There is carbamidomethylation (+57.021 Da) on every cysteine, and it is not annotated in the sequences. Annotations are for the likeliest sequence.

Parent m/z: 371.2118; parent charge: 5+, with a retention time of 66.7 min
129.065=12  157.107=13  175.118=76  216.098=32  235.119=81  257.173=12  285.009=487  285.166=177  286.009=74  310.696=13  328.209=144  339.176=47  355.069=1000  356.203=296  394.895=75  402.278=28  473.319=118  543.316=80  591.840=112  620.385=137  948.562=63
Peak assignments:
175.118  y1 +R
402.278  y3 +VK
473.319  y4 +A
620.385  y5 +F
310.696  y5^2
948.562  y8 +NTL
543.316  y9^2 +H
591.840  y10^2 +P
394.895  y10^3
285.166  b2 +RQ
356.203  b3 +A
157.107  y1-18
339.176  b3-17
257.173  a2
328.209  a3
216.098  int TN
235.119  int PH
Top candidate: RQAVTNPHNTLFAVKR
Assignment confidence: 0.99
Modified residues: none
Molecular formula: C81H134N28O22
Calculated mass: 1851.0227 Da
Explained intensity: 49%
Cleavages seen: 9 of 15
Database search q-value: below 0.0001
Order not fixed by the main ion series: R1-Q2, V4-N6, N9-L11, V14-K15

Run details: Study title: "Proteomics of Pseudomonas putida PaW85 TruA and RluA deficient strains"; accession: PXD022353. Sample: Pseudomonas putida KT2440. Conditions of this sample: strain: PaW85 (KT2440 isogenic); material: whole cells; genotype: rluA deletion; medium: M9 glucose + casamino acids; time: mid-log phase. Proteins were subjected to digestion with trypsin. For these measurements the instrument was LTQ Orbitrap XL.